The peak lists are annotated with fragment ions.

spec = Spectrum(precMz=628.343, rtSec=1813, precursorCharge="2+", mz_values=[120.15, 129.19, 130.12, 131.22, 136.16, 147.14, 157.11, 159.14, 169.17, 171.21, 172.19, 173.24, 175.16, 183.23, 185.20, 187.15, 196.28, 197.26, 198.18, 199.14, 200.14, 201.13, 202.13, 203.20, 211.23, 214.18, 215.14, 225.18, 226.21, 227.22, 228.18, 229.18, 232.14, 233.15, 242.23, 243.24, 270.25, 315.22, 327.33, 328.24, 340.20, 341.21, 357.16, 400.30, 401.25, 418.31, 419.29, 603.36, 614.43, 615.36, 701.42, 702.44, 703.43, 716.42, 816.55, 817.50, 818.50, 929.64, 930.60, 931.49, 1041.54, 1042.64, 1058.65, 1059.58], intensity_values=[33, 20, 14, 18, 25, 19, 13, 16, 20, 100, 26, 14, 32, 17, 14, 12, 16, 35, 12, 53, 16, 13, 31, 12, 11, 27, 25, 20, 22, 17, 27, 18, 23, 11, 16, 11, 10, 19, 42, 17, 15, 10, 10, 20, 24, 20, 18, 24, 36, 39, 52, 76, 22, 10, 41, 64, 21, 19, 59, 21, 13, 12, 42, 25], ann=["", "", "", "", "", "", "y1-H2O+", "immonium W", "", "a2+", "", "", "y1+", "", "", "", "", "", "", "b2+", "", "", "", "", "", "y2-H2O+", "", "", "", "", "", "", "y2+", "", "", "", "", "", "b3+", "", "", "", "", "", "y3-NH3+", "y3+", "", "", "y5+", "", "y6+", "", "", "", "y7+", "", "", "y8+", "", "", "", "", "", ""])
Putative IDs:
1) VVQIDSPVWGR	near certain
PTMs: none
Formula: C57H90N16O16
Bonds covered: 8 of 10
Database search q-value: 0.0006
Protein match: Hexamerin 70b (Hex70b, Q6J4Q1)
Organism: Apis mellifera
Precursor neutral mass: 1254.671 Da
Peptide ends: one end was not made by the enzyme

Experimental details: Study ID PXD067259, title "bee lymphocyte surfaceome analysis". The sample under study is from Apis mellifera. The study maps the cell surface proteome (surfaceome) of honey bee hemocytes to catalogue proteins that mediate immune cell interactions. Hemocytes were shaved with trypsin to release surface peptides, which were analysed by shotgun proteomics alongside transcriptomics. Conditions of this sample: material: hemocytes; extract: cell-surface tryptic shaving peptides. Proteolysis: trypsin. The fragmentation method was HCD, and the measurements were made on Orbitrap Exploris 240. Expect fragment mass errors of up to 0.5 m/z.